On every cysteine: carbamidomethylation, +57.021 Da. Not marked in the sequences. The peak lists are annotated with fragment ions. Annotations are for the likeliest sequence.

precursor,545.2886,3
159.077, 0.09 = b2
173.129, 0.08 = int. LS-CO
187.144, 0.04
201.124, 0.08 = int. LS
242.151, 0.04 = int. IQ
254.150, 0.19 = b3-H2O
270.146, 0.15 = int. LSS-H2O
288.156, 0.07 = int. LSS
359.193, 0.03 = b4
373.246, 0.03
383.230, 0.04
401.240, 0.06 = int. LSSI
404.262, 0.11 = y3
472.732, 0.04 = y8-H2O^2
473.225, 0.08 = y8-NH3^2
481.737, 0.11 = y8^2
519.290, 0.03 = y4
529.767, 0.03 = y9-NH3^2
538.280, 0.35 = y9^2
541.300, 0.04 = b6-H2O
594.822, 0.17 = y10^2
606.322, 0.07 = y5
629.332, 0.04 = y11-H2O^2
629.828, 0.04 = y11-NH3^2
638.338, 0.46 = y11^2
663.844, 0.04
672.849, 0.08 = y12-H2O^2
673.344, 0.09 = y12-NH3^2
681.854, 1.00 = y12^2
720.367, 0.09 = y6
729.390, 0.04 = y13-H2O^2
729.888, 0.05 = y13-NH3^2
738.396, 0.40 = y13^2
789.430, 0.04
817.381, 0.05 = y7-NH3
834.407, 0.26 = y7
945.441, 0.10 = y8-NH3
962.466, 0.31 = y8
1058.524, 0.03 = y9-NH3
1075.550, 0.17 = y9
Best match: GTLSSIIQNNSDTRK
Certainty: 0.99
Modified residues: none
Calculated mass: 1632.8431 Da
Matched intensity: 96%
Bonds covered: 11 of 14
Protein match: Centrosomal protein of 192 kDa (CEP192, Q8TEP8)
Species: Homo sapiens
Precursor neutral mass: 1632.844 Da
Order taken from the database: G1-T2, T13-K15

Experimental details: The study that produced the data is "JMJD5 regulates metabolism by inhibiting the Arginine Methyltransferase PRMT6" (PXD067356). Species in the dataset: Homo sapiens and Mus musculus. Sample details: genotype: JMJD5 wild type. Digestion enzyme: trypsin. Instrument: Orbitrap Fusion Lumos; fragmentation: HCD.